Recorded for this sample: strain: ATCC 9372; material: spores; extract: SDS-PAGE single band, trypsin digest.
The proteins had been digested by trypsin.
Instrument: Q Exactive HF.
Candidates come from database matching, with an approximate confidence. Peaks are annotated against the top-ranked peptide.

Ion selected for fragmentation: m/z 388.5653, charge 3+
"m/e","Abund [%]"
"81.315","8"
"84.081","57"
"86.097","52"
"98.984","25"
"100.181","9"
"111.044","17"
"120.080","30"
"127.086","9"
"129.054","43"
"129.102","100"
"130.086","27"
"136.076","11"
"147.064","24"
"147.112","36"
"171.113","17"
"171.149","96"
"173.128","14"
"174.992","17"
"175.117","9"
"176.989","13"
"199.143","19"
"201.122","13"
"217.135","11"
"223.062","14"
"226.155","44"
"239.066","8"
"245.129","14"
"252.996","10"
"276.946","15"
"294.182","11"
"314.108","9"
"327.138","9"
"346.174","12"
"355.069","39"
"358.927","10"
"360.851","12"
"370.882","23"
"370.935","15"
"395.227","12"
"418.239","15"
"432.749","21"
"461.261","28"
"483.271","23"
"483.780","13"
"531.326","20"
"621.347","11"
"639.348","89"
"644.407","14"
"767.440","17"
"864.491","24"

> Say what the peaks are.
ion	m/z
immonium K-NH3	84.081
immonium F	120.080
y1-H2O	129.102
y1-NH3	130.086
y1	147.112
a2	171.149
b2	199.143
y2	294.182
PFT internal	346.174
y3	395.227
y7^2	432.749
y8^2	483.271
y5	639.348
y6	767.440
y7	864.491

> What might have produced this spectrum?
VVTPKPFTFK (0.99)

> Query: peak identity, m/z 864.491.
The signal at m/z 864.491 is annotated y7: the last 7 residues (PKPFTFK), charge 1+.

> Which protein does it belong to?
Carboxylesterase (BATR1942_14775, A0ABN3ZEH5), residues 3 to 12.